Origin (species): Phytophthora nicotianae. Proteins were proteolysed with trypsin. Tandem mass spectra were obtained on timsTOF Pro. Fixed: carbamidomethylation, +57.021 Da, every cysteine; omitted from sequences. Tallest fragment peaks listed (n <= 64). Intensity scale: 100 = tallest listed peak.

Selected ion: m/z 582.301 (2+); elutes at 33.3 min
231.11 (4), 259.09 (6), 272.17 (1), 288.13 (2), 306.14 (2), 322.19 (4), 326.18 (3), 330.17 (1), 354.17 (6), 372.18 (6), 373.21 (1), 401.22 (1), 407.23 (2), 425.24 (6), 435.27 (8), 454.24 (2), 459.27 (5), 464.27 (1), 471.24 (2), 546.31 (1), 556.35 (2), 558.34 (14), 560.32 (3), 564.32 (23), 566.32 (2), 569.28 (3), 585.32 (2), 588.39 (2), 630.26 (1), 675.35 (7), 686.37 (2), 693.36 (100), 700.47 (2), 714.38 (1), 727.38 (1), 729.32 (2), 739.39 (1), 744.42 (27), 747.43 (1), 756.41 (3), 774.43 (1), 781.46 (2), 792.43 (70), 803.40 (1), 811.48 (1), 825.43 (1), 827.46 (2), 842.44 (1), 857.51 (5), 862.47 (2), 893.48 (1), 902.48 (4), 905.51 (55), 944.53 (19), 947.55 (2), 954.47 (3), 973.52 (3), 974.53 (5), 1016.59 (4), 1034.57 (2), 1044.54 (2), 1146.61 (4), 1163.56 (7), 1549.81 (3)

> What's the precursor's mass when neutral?
Take the m/z, subtract 1.00728, multiply what remains by 2, and you get 1162.587 Da.

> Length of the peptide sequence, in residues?
It contains 9 residues.

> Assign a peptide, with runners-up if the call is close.
EELVEEIFR, probability 99%

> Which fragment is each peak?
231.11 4 ?
259.09 6 b2
272.17 1 ?
288.13 2 ?
306.14 2 ?
322.19 4 y2
326.18 3 ?
330.17 1 ?
354.17 6 b3-H2O
372.18 6 b3
373.21 1 ?
401.22 1 ?
407.23 2 ?
425.24 6 ?
435.27 8 y3
454.24 2 ?
459.27 5 ?
464.27 1 ?
471.24 2 b4
546.31 1 y4-H2O
556.35 2 ?
558.34 14 ?
560.32 3 ?
564.32 23 y4
566.32 2 ?
569.28 3 ?
585.32 2 ?
588.39 2 ?
630.26 1 ?
675.35 7 y5-H2O
686.37 2 ?
693.36 100 y5
700.47 2 ?
714.38 1 ?
727.38 1 ?
729.32 2 b6
739.39 1 ?
744.42 27 ?
747.43 1 ?
756.41 3 ?
774.43 1 ?
781.46 2 ?
792.43 70 y6
803.40 1 ?
811.48 1 ?
825.43 1 ?
827.46 2 ?
842.44 1 ?
857.51 5 ?
862.47 2 ?
893.48 1 ?
902.48 4 ?
905.51 55 y7
944.53 19 ?
947.55 2 ?
954.47 3 ?
973.52 3 ?
974.53 5 ?
1016.59 4 ?
1034.57 2 y8
1044.54 2 ?
1146.61 4 ?
1163.56 7 ?
1549.81 3 ?

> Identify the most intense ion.
You are looking at y5 at m/z 693.36, which corresponds to the last 5 residues (EEIFR), charge 1+.

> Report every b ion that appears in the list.
b2, b3, b4 and b6.

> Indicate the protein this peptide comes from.
EF-hand domain-containing protein (L917_07749, W2LA35), residues 730 to 738 (other genes whose proteins hold it: 5).

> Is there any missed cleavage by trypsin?
The peptide contains none.